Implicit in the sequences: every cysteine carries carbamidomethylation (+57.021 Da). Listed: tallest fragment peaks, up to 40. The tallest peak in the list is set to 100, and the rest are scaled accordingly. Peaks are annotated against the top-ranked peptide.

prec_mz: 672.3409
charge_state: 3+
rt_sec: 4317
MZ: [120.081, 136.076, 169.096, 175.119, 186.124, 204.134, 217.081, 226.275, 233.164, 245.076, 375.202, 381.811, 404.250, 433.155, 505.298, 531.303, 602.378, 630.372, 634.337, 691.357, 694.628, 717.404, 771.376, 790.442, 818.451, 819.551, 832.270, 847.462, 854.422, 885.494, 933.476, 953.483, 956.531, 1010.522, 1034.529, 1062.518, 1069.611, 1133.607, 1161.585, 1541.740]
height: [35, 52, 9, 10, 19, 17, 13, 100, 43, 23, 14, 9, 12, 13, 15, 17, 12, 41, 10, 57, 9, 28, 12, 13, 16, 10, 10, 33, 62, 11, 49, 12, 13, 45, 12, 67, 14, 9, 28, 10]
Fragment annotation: y2 +GK = 204.134 | y4 +SL = 404.250 | y5 +T = 505.298 | y6 +E = 634.337 | y7 +G = 691.357 | y8 +Y = 854.422 | y9 +V = 953.483 | b4 = 531.303 | b5 +V = 630.372 | b6 +S = 717.404 | b7 +T = 818.451 | b8 +D = 933.476 | b9 +E = 1062.518 | b10 +V = 1161.585 | y2-H2O = 186.124 | a5 = 602.378 | a9 = 1034.529 | int. TD = 217.081 | int. DE = 245.076 | int. FIN = 375.202 | int. STDE = 433.155 | imm F = 120.081 | imm Y = 136.076
Suggested sequence: RFINVSTDEVYGETSLGK
Confidence: 0.99
Modified residues: none
Elemental formula: C88H139N23O31
Theoretical neutral mass: 2014.0007 Da
Share of listed intensity explained: 63%
Source protein: NAD(P)-binding domain-containing protein (CHLRE_02g083800v5, A0A2K3E0N9)
Residues: 137-154

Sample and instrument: Organisms in this study: Synechocystis sp. PCC 6803 and Chlamydomonas reinhardtii. Recorded for this sample: extract: co-immunoprecipitation eluate, in-gel trypsin digest. Protein digestion was performed with trypsin. MS2 fragmentation method: HCD.